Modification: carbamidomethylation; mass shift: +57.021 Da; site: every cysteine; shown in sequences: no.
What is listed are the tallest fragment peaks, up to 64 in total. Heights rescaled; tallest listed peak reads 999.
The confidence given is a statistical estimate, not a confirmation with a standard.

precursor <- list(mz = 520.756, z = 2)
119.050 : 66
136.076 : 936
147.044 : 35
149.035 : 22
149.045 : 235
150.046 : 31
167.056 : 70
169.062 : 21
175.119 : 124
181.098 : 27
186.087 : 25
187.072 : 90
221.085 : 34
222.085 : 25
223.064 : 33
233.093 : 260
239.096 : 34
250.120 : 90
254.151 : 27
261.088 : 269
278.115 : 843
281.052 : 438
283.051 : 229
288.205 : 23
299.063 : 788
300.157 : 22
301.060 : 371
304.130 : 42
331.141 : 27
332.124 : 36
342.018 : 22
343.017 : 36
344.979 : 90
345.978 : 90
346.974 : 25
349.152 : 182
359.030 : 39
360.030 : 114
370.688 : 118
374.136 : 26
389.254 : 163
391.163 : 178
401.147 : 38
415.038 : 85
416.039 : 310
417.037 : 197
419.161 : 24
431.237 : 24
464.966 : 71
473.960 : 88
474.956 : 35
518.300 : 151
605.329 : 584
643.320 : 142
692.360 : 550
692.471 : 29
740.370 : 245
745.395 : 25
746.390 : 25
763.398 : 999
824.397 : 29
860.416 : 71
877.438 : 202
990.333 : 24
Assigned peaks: y1 (175.119) | y2 (288.205) | y3 (389.254) | y4 (518.300) | y5 (605.329) | y6 (692.360) | y7 (763.398) | y8 (877.438) | b2 (278.115) | b3 (349.152) | y7-H2O (745.395) | y8-NH3 (860.416) | b2-NH3 (261.088) | b3-H2O (331.141) | b3-NH3 (332.124) | b4-NH3 (419.161) | a2 (250.120) | int. NA (186.087) | immonium Y (136.076)
Candidates: {"YNASSETLR": "99%"}
Formula: C43H69N13O17
Monoisotopic mass: 1039.4934 Da
Neutral mass: 1039.497 Da
Order not shown by the fragments: none

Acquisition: The sample material stems from Homo sapiens. Peptides were fragmented with HCD.